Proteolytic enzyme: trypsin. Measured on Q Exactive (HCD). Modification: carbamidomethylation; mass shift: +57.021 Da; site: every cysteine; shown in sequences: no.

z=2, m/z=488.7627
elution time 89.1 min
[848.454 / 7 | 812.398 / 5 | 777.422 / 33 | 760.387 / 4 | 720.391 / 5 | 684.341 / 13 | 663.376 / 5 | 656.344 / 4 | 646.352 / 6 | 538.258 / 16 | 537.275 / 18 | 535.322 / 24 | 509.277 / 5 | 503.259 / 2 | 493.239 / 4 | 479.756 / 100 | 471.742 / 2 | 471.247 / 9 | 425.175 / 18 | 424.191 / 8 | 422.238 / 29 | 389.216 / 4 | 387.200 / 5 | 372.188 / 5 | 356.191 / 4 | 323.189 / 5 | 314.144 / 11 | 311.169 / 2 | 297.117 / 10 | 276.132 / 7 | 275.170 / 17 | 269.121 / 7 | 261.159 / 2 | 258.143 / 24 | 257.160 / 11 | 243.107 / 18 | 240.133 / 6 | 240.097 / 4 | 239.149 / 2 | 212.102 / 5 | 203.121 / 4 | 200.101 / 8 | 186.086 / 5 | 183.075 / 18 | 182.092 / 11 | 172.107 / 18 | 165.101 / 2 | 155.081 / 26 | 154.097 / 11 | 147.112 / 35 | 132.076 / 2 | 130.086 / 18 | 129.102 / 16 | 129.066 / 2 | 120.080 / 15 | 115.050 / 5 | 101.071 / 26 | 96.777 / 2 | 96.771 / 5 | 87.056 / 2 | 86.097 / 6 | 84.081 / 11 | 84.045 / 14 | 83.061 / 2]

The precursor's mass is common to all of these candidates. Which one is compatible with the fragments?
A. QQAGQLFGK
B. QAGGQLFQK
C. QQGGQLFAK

It's B: QAGGQLFQK. How many b and y ions does each candidate match? 3 for A, 11 for B and 5 for C.

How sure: confident
Peak annotations: 84.045 [imm(Q-NH3)], 84.081 [imm(K-NH3)], 86.097 [imm(L/I)], 87.056 [int. GG-CO], 101.071 [a(1)], 115.050 [int. GG], 120.080 [imm(F)], 129.066 [int. AG], 129.102 [y(1)-H2O], 130.086 [y(1)-NH3], 147.112 [y(1)], 172.107 [a(2)], 182.092 [b(2)-H2O], 183.075 [b(2)-NH3], 186.086 [int. GQ], 200.101 [b(2)], 240.097 [b(3)-NH3], 243.107 [int. GGQ], 257.160 [y(2)-H2O], 258.143 [y(2)-NH3], 261.159 [int. LF], 275.170 [y(2)], 276.132 [int. FQ], 297.117 [b(4)-NH3], 314.144 [b(4)], 356.191 [int. GGQL], 389.216 [y(7)(2+)], 422.238 [y(3)], 424.191 [b(5)-H2O], 425.175 [b(5)-NH3], 479.756 [precursor-H2O(2+)], 535.322 [y(4)], 537.275 [b(6)-H2O], 538.258 [b(6)-NH3], 646.352 [y(5)-NH3], 663.376 [y(5)], 684.341 [b(7)-H2O], 720.391 [y(6)], 760.387 [y(7)-NH3], 777.422 [y(7)], 812.398 [b(8)-H2O], 848.454 [y(8)]